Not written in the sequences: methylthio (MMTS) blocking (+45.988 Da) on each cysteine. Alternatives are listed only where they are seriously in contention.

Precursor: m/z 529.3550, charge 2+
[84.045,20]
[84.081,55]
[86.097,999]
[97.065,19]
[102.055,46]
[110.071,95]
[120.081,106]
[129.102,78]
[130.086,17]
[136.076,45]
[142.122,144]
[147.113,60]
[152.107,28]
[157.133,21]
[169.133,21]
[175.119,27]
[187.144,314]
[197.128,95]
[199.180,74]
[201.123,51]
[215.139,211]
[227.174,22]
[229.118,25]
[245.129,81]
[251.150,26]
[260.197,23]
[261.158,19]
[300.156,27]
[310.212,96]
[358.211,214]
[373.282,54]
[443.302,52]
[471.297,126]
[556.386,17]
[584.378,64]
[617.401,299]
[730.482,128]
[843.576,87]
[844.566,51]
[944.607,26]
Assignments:
86.097	Imm-L/I
187.144	a2
617.401	y5
358.211	int(LPF)
215.139	b2
730.482	y6
471.297	int(ILPF)
120.081	Imm-F
310.212	b3-H2O
197.128	b2-H2O
843.576	y7
245.129	int(PF)
129.102	y1-H2O
199.180	int(IL-CO)
147.113	y1
84.081	Imm-K-NH3
373.282	y3
944.607	y8
260.197	y2
227.174	int(IL)
261.158	int(FL)
130.086	y1-NH3
Candidate: LTILPFLIK
Posterior probability: 0.99
Modifications: none
Elemental formula: C54H92N10O11
Calculated monoisotopic mass: 1056.6947 Da
Precursor mass error: +0.7 ppm
Explained intensity: 80%
Cleavages seen: 7 of 8
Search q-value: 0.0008
Protein's organism: Saccharomyces cerevisiae
Measured neutral mass: 1056.695 Da
Order not fixed by the main ion series: P5-F6

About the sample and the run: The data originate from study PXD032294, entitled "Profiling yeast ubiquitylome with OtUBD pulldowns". Species sampled: Saccharomyces cerevisiae. Sample details: material: whole cell lysate, affinity pulldown eluate; medium: YPD; time: mid-exponential phase. Cleaved with trypsin. Instrument: Q Exactive.